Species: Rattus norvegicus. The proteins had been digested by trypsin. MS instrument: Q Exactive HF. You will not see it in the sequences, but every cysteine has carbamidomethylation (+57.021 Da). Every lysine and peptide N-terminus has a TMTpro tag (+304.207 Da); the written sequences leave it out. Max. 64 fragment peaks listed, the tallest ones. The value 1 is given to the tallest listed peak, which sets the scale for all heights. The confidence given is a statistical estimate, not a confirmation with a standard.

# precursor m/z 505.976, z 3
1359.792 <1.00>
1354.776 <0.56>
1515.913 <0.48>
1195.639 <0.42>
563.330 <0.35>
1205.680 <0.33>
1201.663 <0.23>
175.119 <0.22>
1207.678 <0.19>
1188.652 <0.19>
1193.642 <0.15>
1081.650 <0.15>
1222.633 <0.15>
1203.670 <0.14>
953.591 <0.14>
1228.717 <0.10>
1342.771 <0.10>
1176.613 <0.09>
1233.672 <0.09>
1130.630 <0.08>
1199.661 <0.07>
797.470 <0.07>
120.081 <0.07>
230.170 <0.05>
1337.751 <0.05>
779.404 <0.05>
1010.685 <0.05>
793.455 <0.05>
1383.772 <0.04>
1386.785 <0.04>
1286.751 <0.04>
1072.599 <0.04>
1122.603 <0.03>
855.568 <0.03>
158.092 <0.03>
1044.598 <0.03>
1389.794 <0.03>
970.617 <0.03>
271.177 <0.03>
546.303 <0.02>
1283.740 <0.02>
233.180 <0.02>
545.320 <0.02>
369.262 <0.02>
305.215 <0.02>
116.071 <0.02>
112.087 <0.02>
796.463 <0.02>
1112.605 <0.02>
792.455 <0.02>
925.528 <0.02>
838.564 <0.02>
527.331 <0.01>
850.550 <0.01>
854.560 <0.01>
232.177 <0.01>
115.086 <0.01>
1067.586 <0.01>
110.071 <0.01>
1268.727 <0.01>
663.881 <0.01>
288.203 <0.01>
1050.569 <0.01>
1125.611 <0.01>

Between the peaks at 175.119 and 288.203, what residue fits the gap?
The observed gap, 113.084, agrees with the residue mass of leucine or isoleucine (L/I), 113.084.

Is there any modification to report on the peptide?
No, none.

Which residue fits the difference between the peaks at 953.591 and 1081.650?
The observed gap, 128.059, agrees with the residue mass of glutamine (Q), 128.059.

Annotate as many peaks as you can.
immonium R-NH3 at 112.087, immonium F at 120.081, y1-NH3 at 158.092, y1 at 175.119, y2-NH3 at 271.177, y2 at 288.203, intact tag at 305.215, b1^2 at 369.262, y4-H2O at 545.320, y4-NH3 at 546.303, y4 at 563.330, y6 at 779.404, b2 at 838.564, b3 at 953.591, b4 at 1081.650, b5 at 1228.717, prec at 1515.913

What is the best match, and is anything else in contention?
{"KTDQFLR": 0.99}

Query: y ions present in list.
y1, y2, y4 and y6.

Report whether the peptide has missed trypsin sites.
1, namely after K1.